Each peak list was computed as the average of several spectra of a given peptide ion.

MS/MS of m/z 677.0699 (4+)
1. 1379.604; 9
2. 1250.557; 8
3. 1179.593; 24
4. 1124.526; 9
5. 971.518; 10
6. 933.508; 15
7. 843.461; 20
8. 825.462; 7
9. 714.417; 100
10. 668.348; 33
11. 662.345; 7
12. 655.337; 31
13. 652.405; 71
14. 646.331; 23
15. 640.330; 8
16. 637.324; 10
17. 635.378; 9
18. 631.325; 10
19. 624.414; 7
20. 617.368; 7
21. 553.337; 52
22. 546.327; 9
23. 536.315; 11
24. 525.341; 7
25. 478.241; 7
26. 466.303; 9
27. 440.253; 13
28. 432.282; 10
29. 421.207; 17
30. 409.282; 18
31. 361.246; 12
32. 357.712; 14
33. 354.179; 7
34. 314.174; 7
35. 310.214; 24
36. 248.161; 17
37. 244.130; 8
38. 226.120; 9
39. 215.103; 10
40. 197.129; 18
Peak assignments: 248.161 is y2, 361.246 is y3, 432.282 is y4, 546.327 is y5, 617.368 is y6, 714.417 is y7, 357.712 is y7++, 843.461 is y8, 971.518 is y9, 1379.604 is y10, 244.130 is b2, 440.253 is b4, 553.337 is b5, 652.405 is b6, 226.120 is b2-H2O, 536.315 is b5-NH3, 635.378 is b6-NH3, 525.341 is a5, 624.414 is a6, 197.129 is int(PV), 215.103 is int(VD), 310.214 is int(PVI), 314.174 is int(VVD), 354.179 is int(PANA), 409.282 is int(PVIV)
Peptide matches: {"DKPVIVVDGSGMQC(gsh)QEPANALTK": 0.99}
Formula: C111H185N31O41S3
Share of listed intensity explained: 69%
Taxon: Escherichia coli
Residues whose order the peaks leave open: D1-K2, P3-V4, V7-Q13, T22-K23

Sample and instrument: Sampled organism(s): Escherichia coli. Fragmentation was carried out by HCD.